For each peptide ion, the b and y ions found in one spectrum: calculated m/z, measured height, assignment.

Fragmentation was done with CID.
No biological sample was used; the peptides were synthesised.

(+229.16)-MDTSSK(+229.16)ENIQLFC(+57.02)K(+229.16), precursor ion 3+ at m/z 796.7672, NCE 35
361.2107/9 <b1>
376.2757/26 <y1>
476.2376/47 <b2>
519.3044/1 <y6 2+>
536.3064/28 <y2>
554.8073/12 <b6 2+>
576.3259/3 <y7 2+>
577.2853/10 <b3>
619.3286/42 <b7 2+>
640.8472/2 <y8 2+>
664.3173/7 <b4>
676.3500/97 <b8 2+>
683.3748/52 <y3>
732.8921/66 <b9 2+>
751.3494/6 <b5>
819.4761/12 <y9 2+>
853.4634/62 <b11 2+>
862.9921/10 <y10 2+>
906.5081/21 <y11 2+>
924.5175/34 <y5>
926.9976/19 <b12 2+>
957.0320/100 <y12 2+>
1007.0129/9 <b13 2+>
1014.5454/31 <y13 2+>
1037.6016/17 <y6>
1108.6073/27 <b6>
1151.6444/15 <y7>
1237.6499/3 <b7>
1280.6870/6 <y8>
1464.7769/2 <b9>
1592.8354/2 <b10>

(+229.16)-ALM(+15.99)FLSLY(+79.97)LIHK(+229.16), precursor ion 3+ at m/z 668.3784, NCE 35
257.1710/31 <y2 2+>
301.2073/5 <b1>
313.7130/10 <y3 2+>
370.2550/6 <y4 2+>
376.2757/79 <y1>
414.2914/8 <b2>
491.7699/12 <y5 2+>
513.3347/100 <y2>
548.3119/22 <y6 2+>
561.3268/12 <b3>
591.8279/24 <y7 2+>
626.4187/46 <y3>
708.3952/17 <b4>
721.9041/6 <y9 2+>
739.5027/17 <y4>
795.4218/6 <y10 2+>
814.4297/40 <b11 2+>
821.4792/46 <b5>
851.9639/5 <y11 2+>
908.5113/20 <b6>
982.5324/7 <y5>
1021.5953/8 <b7>
1095.6165/2 <y6>
1182.6486/3 <y7>
1264.6250/9 <b8>
1377.7091/8 <b9>
1490.7931/8 <b10>

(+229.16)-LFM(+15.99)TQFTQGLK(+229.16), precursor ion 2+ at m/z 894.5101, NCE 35
343.2543/50 <b1>
376.2757/100 <y1>
490.3227/50 <b2>
546.3813/75 <y3>
674.4398/50 <y4>
775.4875/75 <y5>
866.4644/75 <b5>
922.5559/50 <y6>
1013.5328/25 <b6>
1050.6145/50 <y7>
1151.6622/50 <y8>
1242.6390/25 <b8>
1298.6976/25 <y9>
1299.6605/25 <b9>
1412.7445/50 <b10>
1445.7660/50 <y10>

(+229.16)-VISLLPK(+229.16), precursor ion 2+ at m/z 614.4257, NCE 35
329.2386/28 <b1>
376.2757/10 <y1>
442.3227/20 <b2>
473.3285/100 <y2>
529.3547/18 <b3>
586.4125/19 <y3>
642.4388/29 <b4>
699.4966/8 <y4>
755.5228/55 <b5>
786.5287/26 <y5>
899.6127/29 <y6>

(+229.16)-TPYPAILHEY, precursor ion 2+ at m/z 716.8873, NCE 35
331.2179/6 <b1>
448.1827/24 <y3>
561.2667/10 <y4>
561.8291/48 <b8 2+>
591.3340/9 <b3>
626.3504/100 <b9 2+>
674.3508/3 <y5>
688.3867/3 <b4>
759.4238/16 <b5>
842.4407/5 <y7>
872.5079/40 <b6>
985.5920/79 <b7>
1102.5568/10 <y9>
1122.6509/4 <b8>

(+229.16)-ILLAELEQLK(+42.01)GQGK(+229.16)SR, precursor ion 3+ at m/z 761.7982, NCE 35
338.7188/1 <y4 2+>
343.2543/21 <b1>
431.2588/6 <y6 2+>
456.3383/26 <b2>
516.3116/10 <y7 2+>
569.4224/27 <b3>
572.8536/7 <y8 2+>
619.4089/3 <y3>
636.8829/44 <y9 2+>
640.4595/19 <b4>
676.4304/9 <y4>
701.4042/10 <y10 2+>
740.4528/4 <b11 2+>
769.5021/29 <b5>
804.4889/4 <y5>
822.4675/19 <y12 2+>
832.9929/1 <b13 2+>
857.9861/61 <y13 2+>
861.5104/24 <y6>
882.5862/17 <b6>
914.5281/36 <y14 2+>
971.0701/100 <y15 2+>
1011.6288/29 <b7>
1031.6160/15 <y7>
1055.1378/14 <b15 2+>
1139.6874/8 <b8>
1144.7000/6 <y8>
1252.7714/9 <b9>
1272.7585/3 <y9>
1422.8770/1 <b10>
1479.8984/1 <b11>
1514.8853/2 <y11>
1607.9570/2 <b12>

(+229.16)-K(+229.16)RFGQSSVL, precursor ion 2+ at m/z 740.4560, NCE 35
474.3132/12 <b4 2+>
538.3425/21 <b5 2+>
581.8585/19 <b6 2+>
587.4281/16 <b1>
625.3745/100 <b7 2+>
674.9087/100 <b8 2+>
743.5292/5 <b2>
890.5977/3 <b3>
893.4839/17 <y8>
947.6191/5 <b4>
1075.6776/5 <b5>
1162.7097/1 <b6>
1249.7417/4 <b7>

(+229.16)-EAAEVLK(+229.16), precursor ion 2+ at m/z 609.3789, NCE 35
359.2128/61 <b1>
376.2757/86 <y1>
394.7576/2 <y5 2+>
430.2499/41 <b2>
489.3598/61 <y2>
501.2870/51 <b3>
588.4282/100 <y3>
630.3297/84 <b4>
717.4708/43 <y4>
729.3980/71 <b5>
788.5079/59 <y5>
842.4821/55 <b6>
859.5450/80 <y6>

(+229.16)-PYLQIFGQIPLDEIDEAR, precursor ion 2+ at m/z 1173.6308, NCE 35
375.1987/12 <y3>
490.2256/22 <y4>
603.3097/35 <y5>
731.4290/66 <b4>
732.3522/73 <y6>
844.5130/50 <b5>
847.3792/8 <y7>
960.4633/3 <y8>
991.5814/38 <b6>
1048.6029/16 <b7>
1057.5160/100 <y9>
1176.6615/44 <b8>
1289.7455/78 <b9>
1298.6587/5 <y11>
1355.6802/45 <y12>
1499.8823/3 <b11>
1502.7485/52 <y13>
1614.9093/21 <b12>
1615.8326/38 <y14>
1743.8912/12 <y15>
1856.9752/10 <y16>
1972.0629/10 <b15>

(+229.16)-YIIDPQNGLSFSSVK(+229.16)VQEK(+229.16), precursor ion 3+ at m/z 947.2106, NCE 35
376.2757/4 <y1>
393.2336/6 <b1>
505.3183/2 <y2>
506.3176/7 <b2>
545.3552/2 <y5 2+>
594.8895/1 <y6 2+>
619.4017/6 <b3>
633.3769/3 <y3>
638.4055/1 <y7 2+>
681.9215/2 <y8 2+>
732.4453/4 <y4>
734.4286/51 <b4>
755.4557/3 <y9 2+>
798.9717/3 <y10 2+>
831.4814/1 <b5>
855.5137/2 <y11 2+>
884.0245/6 <y12 2+>
959.5400/1 <b6>
1053.6016/100 <y15 2+>
1054.5933/20 <b15 2+>
1073.5829/1 <b7>
1089.7032/5 <y5>
1104.1274/3 <b16 2+>
1111.1151/7 <y16 2+>
1167.6571/8 <y17 2+>
1188.7716/2 <y6>
1224.1991/6 <y18 2+>
1232.6780/5 <b18 2+>
1243.6884/1 <b9>
1275.8037/3 <y7>
1362.8357/3 <y8>
1509.9041/1 <y9>
1596.9362/2 <y10>

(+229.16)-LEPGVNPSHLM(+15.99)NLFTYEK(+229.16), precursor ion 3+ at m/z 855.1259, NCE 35
343.2543/8 <b1>
376.2757/24 <y1>
472.2969/37 <b2>
505.3183/24 <y2>
572.3160/43 <y7 2+>
580.8167/39 <b9 2+>
626.3711/8 <b4>
637.3588/45 <b10 2+>
668.3817/41 <y3>
702.3757/2 <y9 2+>
710.8765/41 <b11 2+>
725.4395/22 <b5>
767.8979/53 <b12 2+>
769.4293/88 <y4>
770.9052/41 <y10 2+>
814.4212/4 <y11 2+>
824.4399/100 <b13 2+>
839.4824/51 <b6>
862.9476/6 <y12 2+>
897.9741/45 <b14 2+>
916.4977/92 <y5>
919.9691/4 <y13 2+>
936.5352/2 <b7>
948.4980/8 <b15 2+>
998.0140/2 <y15 2+>
1023.5672/31 <b8>
1029.5818/24 <y6>
1046.5404/35 <y16 2+>
1094.5509/22 <b17 2+>
1111.0616/4 <y17 2+>
1143.6248/29 <y7>
1160.6261/8 <b9>
1273.7102/6 <b10>
1290.6602/20 <y8>
1403.7443/10 <y9>

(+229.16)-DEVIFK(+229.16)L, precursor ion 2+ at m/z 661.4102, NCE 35
345.1971/21 <b1>
474.2397/40 <b2>
489.3598/18 <y2>
573.3082/39 <b3>
595.8629/100 <b6 2+>
636.4282/37 <y3>
686.3922/27 <b4>
749.5123/35 <y4>
833.4606/15 <b5>
848.5807/31 <y5>
977.6233/20 <y6>

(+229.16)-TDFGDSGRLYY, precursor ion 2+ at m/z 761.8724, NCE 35
331.2179/12 <b1>
345.1445/7 <y2>
379.6952/2 <y6 2+>
446.2448/99 <b2>
458.2286/2 <y3>
533.2618/32 <b8 2+>
589.8038/16 <b9 2+>
593.3132/14 <b3>
596.7671/5 <y10 2+>
614.3297/12 <y4>
650.3347/19 <b4>
671.3511/100 <y5>
758.3832/6 <y6>
765.3616/23 <b5>
852.3937/6 <b6>
873.4101/3 <y7>
909.4152/5 <b7>
930.4316/9 <y8>
1065.5162/2 <b8>
1077.5000/79 <y9>
1178.6003/2 <b9>
1192.5270/11 <y10>

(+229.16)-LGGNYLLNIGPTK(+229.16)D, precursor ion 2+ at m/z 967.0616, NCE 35
343.2543/9 <b1>
400.2757/4 <b2>
457.2972/4 <b3>
491.3027/7 <y2>
543.8215/2 <y8 2+>
571.3401/13 <b4>
592.3503/3 <y3>
681.8951/1 <y10 2+>
689.4031/29 <y4>
734.4034/26 <b5>
738.9166/1 <y11 2+>
746.4246/100 <y5>
767.4274/2 <y12 2+>
795.9381/3 <y13 2+>
847.4875/54 <b6>
859.5087/25 <y6>
900.5428/56 <b13 2+>
960.5716/2 <b7>
973.5516/9 <y7>
1074.6145/46 <b8>
1086.6356/25 <y8>
1187.6986/50 <b9>
1199.7197/10 <y9>
1244.7201/16 <b10>
1362.7831/5 <y10>
1442.8204/4 <b12>
1476.8259/3 <y11>
1533.8474/2 <y12>
1590.8689/8 <y13>